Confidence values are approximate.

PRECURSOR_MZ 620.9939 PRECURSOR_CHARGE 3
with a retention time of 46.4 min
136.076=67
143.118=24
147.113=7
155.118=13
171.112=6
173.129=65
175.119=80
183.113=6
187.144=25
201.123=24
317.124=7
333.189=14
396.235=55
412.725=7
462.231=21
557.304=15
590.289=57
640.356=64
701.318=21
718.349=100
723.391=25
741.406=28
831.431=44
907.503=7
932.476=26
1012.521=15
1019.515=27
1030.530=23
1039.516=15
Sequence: RPAAPFTTSTLQQEASR
Confidence: near certain
Other contenders: -
Modified residues: none | Elemental formula: C79H129N25O27 | Error: +5.8 ppm | Backbone bonds with an ion: 11 of 16 | Observed mass: 1859.960 Da | Residues whose order the peaks leave open: R1-A4, P5-F6, A15-S16
Ions assigned: y6 = 718.349, y1 = 175.119, b6 = 640.356, y5 = 590.289, b4 = 396.235, y7 = 831.431, b7 = 741.406, y9 = 1019.515, y8 = 932.476, b7-H2O = 723.391, b10 = 1030.530, y6-NH3 = 701.318, y4 = 462.231, b10-H2O = 1012.521, y3 = 333.189, b8-H2O²⁺ = 412.725

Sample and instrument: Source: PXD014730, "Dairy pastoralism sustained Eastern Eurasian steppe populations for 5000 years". The sample: organism: Homo sapiens (ancient); material: dental calculus; extract: demineralized, SP3 protein extraction. Proteolysis: trypsin. MS/MS acquired on Q Exactive.